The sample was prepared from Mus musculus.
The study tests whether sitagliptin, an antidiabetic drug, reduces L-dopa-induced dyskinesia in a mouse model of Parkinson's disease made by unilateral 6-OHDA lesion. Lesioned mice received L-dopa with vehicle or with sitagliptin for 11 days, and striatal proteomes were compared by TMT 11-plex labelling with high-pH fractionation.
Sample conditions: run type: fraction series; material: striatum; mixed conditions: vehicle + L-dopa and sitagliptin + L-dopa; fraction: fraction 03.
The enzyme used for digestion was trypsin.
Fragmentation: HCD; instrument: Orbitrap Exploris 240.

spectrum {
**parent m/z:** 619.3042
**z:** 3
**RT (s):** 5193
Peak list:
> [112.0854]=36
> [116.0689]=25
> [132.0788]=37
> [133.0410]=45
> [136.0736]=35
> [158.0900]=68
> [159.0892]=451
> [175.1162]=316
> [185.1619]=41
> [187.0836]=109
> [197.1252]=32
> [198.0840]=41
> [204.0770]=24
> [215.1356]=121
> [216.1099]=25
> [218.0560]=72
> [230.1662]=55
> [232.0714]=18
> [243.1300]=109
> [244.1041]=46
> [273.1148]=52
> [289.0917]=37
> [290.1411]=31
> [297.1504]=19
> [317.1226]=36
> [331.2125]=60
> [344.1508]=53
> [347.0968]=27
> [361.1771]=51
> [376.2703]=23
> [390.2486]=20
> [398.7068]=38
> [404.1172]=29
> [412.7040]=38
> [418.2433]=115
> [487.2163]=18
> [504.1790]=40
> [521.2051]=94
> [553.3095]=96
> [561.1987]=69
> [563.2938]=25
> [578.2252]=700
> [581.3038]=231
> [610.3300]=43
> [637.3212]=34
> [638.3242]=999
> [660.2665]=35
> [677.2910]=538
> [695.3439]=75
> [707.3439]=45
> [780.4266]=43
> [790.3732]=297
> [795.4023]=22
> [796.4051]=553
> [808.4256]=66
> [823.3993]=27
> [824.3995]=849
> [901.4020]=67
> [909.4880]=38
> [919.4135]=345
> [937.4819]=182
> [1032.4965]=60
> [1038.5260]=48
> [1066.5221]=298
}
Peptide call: [+229.1629]-TSYGWIEIVGC[+57.0215]ADR 99%
Modifications: a TMT 6/10/11-plex tag on the N-terminus and carbamidomethylation on C11
Chemical formula: C79[13C]4H127N20[15N]O25S
Theoretical neutral mass: 1854.9137 Da
Backbone bonds with an ion: 13 of 13
From protein: Glycine--tRNA ligase (Gars1, Q9CZD3)
Protein positions: 441-454
Taxon: Mus musculus
Measured neutral mass: 1854.891 Da
Assignments:
175.1162 y1
290.1411 y2
361.1771 y3
521.2051 y4
578.2252 y5
677.2910 y6
790.3732 y7
919.4135 y8
1032.4965 y9
331.2125 b1
418.2433 b2
581.3038 b3
638.3242 b4
824.3995 b5
937.4819 b6
1066.5221 b7
158.0900 y1-17
273.1148 y2-17
344.1508 y3-17
504.1790 y4-17
561.1987 y5-17
660.2665 y6-17
901.4020 y8-18
563.2938 b3-18
390.2486 a2
553.3095 a3
610.3300 a4
796.4051 a5
909.4880 a6
1038.5260 a7
204.0770 C[+57.0215]A-28 internal
215.1356 IE-28 internal
216.1099 GW-28 internal
218.0560 GC[+57.0215] internal
232.0714 C[+57.0215]A internal
243.1300 IE internal
244.1041 GW internal
289.0917 GC[+57.0215]A internal
317.1226 VGC[+57.0215] internal
347.0968 C[+57.0215]AD internal
404.1172 GC[+57.0215]AD internal
112.0854 R-17 immonium
133.0410 C(cam) immonium
136.0736 Y immonium
159.0892 W immonium
230.1662 cleaved tag